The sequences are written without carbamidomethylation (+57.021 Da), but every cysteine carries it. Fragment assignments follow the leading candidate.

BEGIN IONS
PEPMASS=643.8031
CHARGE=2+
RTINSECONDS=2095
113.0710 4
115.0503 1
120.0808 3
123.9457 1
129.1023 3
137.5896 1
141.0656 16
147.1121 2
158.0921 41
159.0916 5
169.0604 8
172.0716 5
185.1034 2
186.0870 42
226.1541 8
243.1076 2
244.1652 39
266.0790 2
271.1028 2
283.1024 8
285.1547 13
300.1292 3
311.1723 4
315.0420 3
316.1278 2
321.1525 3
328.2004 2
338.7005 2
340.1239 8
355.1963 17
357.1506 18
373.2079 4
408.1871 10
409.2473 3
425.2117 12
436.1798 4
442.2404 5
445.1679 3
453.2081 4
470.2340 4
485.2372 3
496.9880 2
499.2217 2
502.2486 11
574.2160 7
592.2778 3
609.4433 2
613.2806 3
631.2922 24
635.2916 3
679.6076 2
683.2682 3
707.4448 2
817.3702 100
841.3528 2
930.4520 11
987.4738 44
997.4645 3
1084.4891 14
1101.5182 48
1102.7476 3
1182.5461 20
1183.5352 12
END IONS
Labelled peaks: 147.1121 is y1 +K; 244.1652 is y2 +P; 373.2079 is y3 +E; 502.2486 is y4 +E; 631.2922 is y5 +E; 817.3702 is y6 +W; 930.4520 is y7 +I; 987.4738 is y8 +G; 1101.5182 is y9 +N; 186.0870 is b2 +NA; 300.1292 is b3 +N; 357.1506 is b4 +G; 470.2340 is b5 +I; 129.1023 is y1-18; 226.1541 is y2-18; 355.1963 is y3-18; 613.2806 is y5-18; 485.2372 is y8-18^2+; 1084.4891 is y9-17; 169.0604 is b2-17; 283.1024 is b3-17; 340.1239 is b4-17; 453.2081 is b5-17; 158.0921 is a2; 442.2404 is a5; 635.2916 is p-17^2+; 172.0716 is int NG; 243.1076 is int ANG; 285.1547 is int NGI; 316.1278 is int WE; 445.1679 is int WEE; 574.2160 is int WEEE; 159.0916 is imm. W
First choice: NANGIWEEEPK (99%)
Mass error: -1.7 ppm
Cleavages seen: 9 of 10
Stretches of unproven order: N1-A2

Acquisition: The sample analysed here came from Homo sapiens. Acquired with HCD fragmentation.